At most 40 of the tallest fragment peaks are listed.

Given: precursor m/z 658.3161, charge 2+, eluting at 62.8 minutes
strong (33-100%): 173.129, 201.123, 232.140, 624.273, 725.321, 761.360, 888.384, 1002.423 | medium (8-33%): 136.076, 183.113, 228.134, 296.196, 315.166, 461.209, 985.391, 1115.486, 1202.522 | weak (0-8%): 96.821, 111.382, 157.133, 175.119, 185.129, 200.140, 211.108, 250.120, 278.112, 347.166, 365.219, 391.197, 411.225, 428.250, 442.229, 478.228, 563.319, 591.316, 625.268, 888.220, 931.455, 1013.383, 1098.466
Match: LSINYTYNDGR 0.50; else LSLNYTYNDGR 0.50
Peak annotations (best match): imm. Y (136.076) | a(2) (173.129) | y(1) (175.119) | b(2)-H2O (183.113) | int. IN-CO (200.140) | b(2) (201.123) | int. IN (228.134) | y(2) (232.140) | int. NY-CO (250.120) | int. NY (278.112) | b(3)-H2O (296.196) | int. SIN (315.166) | y(3) (347.166) | int. INY (391.197) | b(4)-NH3 (411.225) | b(4) (428.250) | y(4) (461.209) | int. SINY (478.228) | a(5) (563.319) | b(5) (591.316) | y(5) (624.273) | y(6) (725.321) | y(7) (888.384) | y(8)-NH3 (985.391) | y(8) (1002.423)

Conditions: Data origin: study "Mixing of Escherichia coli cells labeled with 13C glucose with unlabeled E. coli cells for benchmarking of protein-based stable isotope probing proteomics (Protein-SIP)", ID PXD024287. The sample derives from Escherichia coli. Conditions of this sample: strain: K-12; material: cell pellet; medium: M9 minimal medium with glucose. The proteins underwent trypsin digestion. Measured on Q Exactive Plus (HCD).